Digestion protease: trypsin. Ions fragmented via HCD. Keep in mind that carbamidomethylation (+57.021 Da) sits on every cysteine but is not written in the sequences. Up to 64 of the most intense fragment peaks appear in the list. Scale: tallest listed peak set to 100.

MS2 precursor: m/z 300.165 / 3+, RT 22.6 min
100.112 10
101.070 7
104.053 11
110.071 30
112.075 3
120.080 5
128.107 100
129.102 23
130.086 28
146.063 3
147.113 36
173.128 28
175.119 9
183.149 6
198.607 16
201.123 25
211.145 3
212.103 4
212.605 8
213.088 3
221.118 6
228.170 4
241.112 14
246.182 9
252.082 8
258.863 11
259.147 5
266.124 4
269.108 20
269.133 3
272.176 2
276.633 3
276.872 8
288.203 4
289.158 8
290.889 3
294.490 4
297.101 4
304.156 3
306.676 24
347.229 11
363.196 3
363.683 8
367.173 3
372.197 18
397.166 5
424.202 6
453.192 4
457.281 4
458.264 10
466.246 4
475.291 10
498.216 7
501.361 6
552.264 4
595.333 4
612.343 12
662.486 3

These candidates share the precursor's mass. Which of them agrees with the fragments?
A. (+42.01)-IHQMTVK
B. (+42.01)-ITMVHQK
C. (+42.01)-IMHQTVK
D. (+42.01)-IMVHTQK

C, sequence (+42.01)-IMHQTVK. Matches (b and y ions) = 6 for A, 2 for B, 11 for C and 4 for D.

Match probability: 0.99
Peak labels: [(147.113, "y1 +K"), (246.182, "y2 +V"), (347.229, "y3 +T"), (475.291, "y4 +Q"), (612.343, "y5 +H"), (306.676, "y5 2+"), (372.197, "y6 2+ +M"), (424.202, "b3 +(+42.01)-IMH"), (212.605, "b3 2+"), (552.264, "b4 +Q"), (276.633, "b4 2+"), (129.102, "y1-H2O"), (130.086, "y1-NH3"), (228.170, "y2-H2O"), (457.281, "y4-H2O"), (458.264, "y4-NH3"), (363.196, "y6-H2O 2+"), (363.683, "y6-NH3 2+"), (269.133, "b2-H2O"), (128.107, "a1"), (259.147, "a2"), (294.490, "precursor-NH3 3+"), (173.128, "int(TV-CO)"), (201.123, "int(TV)"), (241.112, "int(MH-CO)"), (266.124, "int(HQ)"), (269.108, "int(MH)"), (367.173, "int(HQT)"), (397.166, "int(MHQ)"), (498.216, "int(MHQT)"), (101.070, "immonium Q"), (104.053, "immonium M"), (110.071, "immonium H")]